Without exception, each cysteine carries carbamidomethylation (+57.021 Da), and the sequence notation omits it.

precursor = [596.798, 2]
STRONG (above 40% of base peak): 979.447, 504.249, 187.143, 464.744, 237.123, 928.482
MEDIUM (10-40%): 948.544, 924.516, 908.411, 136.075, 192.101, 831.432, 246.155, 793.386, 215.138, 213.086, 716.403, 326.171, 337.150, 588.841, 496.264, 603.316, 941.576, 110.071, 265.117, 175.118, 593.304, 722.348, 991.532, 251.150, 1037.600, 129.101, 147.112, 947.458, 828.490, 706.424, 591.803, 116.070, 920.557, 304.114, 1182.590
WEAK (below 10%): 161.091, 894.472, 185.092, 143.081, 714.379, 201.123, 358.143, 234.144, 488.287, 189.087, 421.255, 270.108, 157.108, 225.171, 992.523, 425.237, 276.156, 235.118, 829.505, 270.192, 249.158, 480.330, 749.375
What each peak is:
147.112	y1 +K
276.156	y2 +E
504.249	y4 +PM
603.316	y5 +V
716.403	y6 +I
831.432	y7 +D
928.482	y8 +P
464.744	y8 2+
265.117	b2 +YT
129.101	y1-H2O
237.123	a2
326.171	int PDI
358.143	int PME
425.237	int PDIV
136.075	imm. Y
Top hit: YTPDIVPMEK [0.99]
Explained intensity: 33%
Bonds covered: 7 of 9
Taxon: Homo sapiens
Order not fixed by the main ion series: Y1-T2, P7-M8
Probably co-isolated: RIPIPELEAR, 2+, precursor 597.35. Ions: y1 175.118, y2 246.155, b2 270.192, b4 480.330, b6 706.424, y6 714.379, y8 924.516, y9 1037.600

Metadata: The biological material was derived from Homo sapiens. Sample details: material: retinal pigment epithelium, organelle-enriched fraction; clinical group: early AMD (Minnesota Grading System stage 2). Enzyme: trypsin. The data come from Orbitrap Fusion Lumos.